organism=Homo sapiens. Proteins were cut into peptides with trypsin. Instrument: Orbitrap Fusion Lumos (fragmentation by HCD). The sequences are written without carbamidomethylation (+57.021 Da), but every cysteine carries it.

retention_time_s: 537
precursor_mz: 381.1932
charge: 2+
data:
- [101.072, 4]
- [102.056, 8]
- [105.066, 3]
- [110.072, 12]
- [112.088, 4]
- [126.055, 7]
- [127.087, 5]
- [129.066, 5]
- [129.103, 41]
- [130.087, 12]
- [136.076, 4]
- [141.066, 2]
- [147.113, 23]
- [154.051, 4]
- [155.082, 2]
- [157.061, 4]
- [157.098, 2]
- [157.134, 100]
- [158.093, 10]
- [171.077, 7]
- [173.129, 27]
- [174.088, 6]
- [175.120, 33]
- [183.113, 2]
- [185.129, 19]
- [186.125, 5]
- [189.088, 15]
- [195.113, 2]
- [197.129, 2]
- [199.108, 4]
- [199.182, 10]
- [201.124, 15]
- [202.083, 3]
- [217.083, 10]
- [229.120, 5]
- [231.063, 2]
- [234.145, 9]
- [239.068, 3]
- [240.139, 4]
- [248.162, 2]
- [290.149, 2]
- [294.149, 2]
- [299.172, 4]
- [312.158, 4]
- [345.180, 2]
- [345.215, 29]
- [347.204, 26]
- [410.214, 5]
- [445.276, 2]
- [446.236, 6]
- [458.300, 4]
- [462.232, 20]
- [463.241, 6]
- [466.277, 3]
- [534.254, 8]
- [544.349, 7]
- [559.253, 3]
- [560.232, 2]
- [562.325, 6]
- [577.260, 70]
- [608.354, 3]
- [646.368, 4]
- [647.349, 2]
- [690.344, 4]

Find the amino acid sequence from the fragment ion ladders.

In neutral form, the 2+ precursor at m/z 381.1932 has a mass of 760.372 Da.

The y ladder begins at 19.018 (water plus a proton) and is read from the C-terminus:
y1 175.120: +156.102 = R
y3 347.204: +172.084 = a gap consistent with A + T
y4 462.232: +115.028 = D
y5 577.260: +115.028 = D
y6 690.344: +113.084 = L/I
MH+ exceeds the last y ion by 71.04, corresponding to A

These singly charged ions give only part of the sequence: ALDD[gap 172.084]R. Mass does not tell L from I, so L stands for either.

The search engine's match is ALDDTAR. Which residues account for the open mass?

TA accounts for the 172.084 gap (calc. 172.085).
Whole peptide: calculated 760.372 Da, measured 760.372.

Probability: 0.99
Ion assignments: imm(R-NH3) (112.088), a2 (157.134), y1-NH3 (158.093), y1 (175.120), b2 (185.129), int DT-CO (189.088), int LD-CO (201.124), int DT (217.083), int LD (229.120), int DD (231.063), y3 (347.204), y4 (462.232), y5-H2O (559.253), y5-NH3 (560.232), y5 (577.260), y6 (690.344)